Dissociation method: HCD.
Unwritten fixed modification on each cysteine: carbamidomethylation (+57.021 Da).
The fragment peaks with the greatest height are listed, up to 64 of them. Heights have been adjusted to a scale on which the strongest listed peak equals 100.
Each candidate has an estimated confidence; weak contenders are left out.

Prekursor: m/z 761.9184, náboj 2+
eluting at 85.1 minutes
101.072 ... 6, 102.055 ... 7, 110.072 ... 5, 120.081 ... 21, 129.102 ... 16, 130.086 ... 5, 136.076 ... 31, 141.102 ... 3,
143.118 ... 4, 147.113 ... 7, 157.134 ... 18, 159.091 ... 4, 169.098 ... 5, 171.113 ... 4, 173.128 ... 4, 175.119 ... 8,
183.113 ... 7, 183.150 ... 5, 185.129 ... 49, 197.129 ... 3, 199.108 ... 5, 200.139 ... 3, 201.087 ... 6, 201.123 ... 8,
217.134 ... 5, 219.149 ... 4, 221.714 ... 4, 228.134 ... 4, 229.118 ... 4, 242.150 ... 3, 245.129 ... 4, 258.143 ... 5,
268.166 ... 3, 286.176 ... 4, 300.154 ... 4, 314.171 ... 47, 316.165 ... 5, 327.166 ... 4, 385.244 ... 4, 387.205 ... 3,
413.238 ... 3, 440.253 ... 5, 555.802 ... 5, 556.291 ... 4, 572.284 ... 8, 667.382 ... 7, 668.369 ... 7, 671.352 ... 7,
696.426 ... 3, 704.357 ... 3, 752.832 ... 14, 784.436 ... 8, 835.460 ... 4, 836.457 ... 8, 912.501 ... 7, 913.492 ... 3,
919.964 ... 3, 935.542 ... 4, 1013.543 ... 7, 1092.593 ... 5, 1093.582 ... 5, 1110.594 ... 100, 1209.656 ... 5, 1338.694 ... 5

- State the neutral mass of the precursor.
  (m/z − 1.00728) × 2 = 1521.822 Da.

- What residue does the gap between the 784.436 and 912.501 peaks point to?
  Gap of 128.065 observed, consistent with residue mass 128.059 for glutamine (Q).

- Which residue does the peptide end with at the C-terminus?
  That is arginine (R).

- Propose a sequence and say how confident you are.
  LAEVPTQLVSYFR (confidence 0.99)

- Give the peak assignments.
  101.07 -> Q immonium | 102.06 -> E immonium | 120.08 -> F immonium | 136.08 -> Y immonium | 157.13 -> a2 | 171.11 -> internal PT-CO | 175.12 -> y1 | 185.13 -> b2 | 197.13 -> internal VP | 199.11 -> internal PT | 201.09 -> internal AE | 201.12 -> internal EV-CO | 229.12 -> internal EV | 242.15 -> internal QL | 286.18 -> a3 | 300.15 -> internal AEV | 314.17 -> b3 | 327.17 -> internal PTQ | 385.24 -> a4 | 413.24 -> b4 | 440.25 -> internal PTQL | 555.80 -> y9++ | 572.28 -> y4 | 671.35 -> y5 | 784.44 -> y6 | 835.46 -> b8-NH3 | 912.50 -> y7 | 1013.54 -> y8 | 1092.59 -> y9-H2O | 1110.59 -> y9 | 1209.66 -> y10

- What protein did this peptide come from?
  Copine-1 (CPNE1, Q99829), residues 502 to 514.